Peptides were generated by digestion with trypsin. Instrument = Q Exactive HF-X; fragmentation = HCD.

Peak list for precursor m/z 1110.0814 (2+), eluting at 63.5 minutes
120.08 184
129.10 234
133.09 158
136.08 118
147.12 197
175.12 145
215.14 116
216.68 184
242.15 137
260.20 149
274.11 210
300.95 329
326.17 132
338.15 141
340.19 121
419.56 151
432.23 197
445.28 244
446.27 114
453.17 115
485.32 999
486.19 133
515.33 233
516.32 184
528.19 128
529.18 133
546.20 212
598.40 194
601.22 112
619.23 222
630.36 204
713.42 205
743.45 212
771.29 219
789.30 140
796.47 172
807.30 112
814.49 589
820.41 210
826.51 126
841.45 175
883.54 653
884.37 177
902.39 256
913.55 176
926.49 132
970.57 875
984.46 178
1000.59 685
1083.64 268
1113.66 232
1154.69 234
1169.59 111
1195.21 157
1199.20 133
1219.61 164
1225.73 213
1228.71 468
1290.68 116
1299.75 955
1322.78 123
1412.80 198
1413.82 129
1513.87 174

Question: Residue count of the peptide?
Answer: A total of 22 residues.

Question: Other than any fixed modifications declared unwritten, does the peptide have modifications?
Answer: No modification to report.

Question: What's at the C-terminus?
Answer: Residue: lysine (K).

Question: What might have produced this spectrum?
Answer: SGETEDSTIADISVALNAGQIK [90%]

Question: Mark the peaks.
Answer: 1299.75 (y13) | 1000.59 (y10) | 814.49 (y8) | 1228.71 (y12) | 902.39 (b9-H2O) | 445.28 (y4) | 129.10 (y1-H2O) | 1113.66 (y11) | 619.23 (b6) | 743.45 (y7) | 274.11 (b3) | 630.36 (y6) | 1412.80 (y14) | 147.12 (y1) | 516.32 (y5) | 913.55 (y9) | 1513.87 (y15) | 260.20 (y2) | 789.30 (b8-H2O) | 486.19 (b5-H2O) | 601.22 (b6-H2O) | 807.30 (b8)

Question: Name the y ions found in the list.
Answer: y1, y2, y4, y5, y6, y7, y8, y9, y10, y11, y12, y13, y14 and y15.